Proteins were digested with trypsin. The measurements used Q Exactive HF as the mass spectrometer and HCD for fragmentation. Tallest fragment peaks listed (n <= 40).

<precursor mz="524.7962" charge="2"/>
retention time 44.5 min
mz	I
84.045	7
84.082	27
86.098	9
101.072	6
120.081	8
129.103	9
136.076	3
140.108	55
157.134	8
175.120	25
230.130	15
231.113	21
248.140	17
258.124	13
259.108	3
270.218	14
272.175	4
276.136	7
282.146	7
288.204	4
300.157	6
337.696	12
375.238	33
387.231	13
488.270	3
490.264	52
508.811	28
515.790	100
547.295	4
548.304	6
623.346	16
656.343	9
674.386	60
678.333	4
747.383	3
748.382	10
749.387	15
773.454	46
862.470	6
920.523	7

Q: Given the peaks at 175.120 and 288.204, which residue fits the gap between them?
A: The spacing comes out at 113.084. That corresponds to leucine or isoleucine (L/I), residue mass 113.084.

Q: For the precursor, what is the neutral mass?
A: Applying (m/z − 1.00728) × 2 yields 1047.578 Da.

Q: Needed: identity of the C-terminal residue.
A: Arginine (R).

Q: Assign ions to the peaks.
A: 84.045 imm. Q-17 | 86.098 imm. L/I | 101.072 a1 | 120.081 imm. F | 175.120 y1 | 248.140 a2 | 258.124 b2-18 | 259.108 b2-17 | 276.136 b2 | 288.204 y2 | 300.157 K(prop)D internal | 337.696 y5(2+) | 375.238 y3 | 387.231 y6(2+) | 490.264 y4 | 515.790 p-18(2+) | 656.343 b5-18 | 674.386 y5 | 773.454 y6 | 920.523 y7

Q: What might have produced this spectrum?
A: QFVK(prop)DSIR
Chance of being right: 90%

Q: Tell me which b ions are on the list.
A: b2.

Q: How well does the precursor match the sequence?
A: m/z (calc) = 524.7929; error = +6.2 ppm.

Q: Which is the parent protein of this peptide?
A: Protein transport protein Sec61 subunit gamma (SEC61G, P60059), residues 13 to 20.

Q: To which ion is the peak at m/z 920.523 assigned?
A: Ion y7 is the peak at m/z 920.523: the last 7 residues (FVKDSIR), charge 1+.